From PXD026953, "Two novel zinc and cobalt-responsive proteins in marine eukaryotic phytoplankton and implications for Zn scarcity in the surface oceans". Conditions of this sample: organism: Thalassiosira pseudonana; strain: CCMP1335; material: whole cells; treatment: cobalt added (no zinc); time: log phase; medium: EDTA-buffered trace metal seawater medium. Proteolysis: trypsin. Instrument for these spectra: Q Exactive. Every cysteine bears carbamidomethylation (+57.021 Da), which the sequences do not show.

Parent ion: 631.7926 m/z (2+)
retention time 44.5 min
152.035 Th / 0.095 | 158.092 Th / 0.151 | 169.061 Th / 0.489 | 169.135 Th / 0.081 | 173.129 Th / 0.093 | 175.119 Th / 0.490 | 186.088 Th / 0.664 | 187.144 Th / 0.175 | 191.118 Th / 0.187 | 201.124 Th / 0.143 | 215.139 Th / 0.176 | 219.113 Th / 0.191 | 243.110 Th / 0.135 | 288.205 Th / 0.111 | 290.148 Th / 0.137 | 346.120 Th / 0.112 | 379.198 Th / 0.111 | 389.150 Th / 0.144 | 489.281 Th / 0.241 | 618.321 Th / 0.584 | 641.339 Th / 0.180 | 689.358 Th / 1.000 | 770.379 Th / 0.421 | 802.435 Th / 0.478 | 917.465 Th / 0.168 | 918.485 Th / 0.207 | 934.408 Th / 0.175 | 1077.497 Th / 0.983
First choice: GQCDLAENSLR
Est. probability: 99%
Precursor mass error: -1.1 ppm | Share of listed intensity explained: 72% | Backbone bonds with an ion: 8 of 10 | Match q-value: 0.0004 | Stretches of unproven order: G1-Q2, N8-S9
Ion assignments:
a2+ 158.09
b2-NH3+ 169.06
SL-CO internal 173.13
y1+ 175.12
b2+ 186.09
SL internal 201.12
y2+ 288.21
b3+ 346.12
CDL internal 389.15
y4+ 489.28
y5+ 618.32
y6+ 689.36
y7+ 802.44
y8+ 917.47
y9+ 1077.50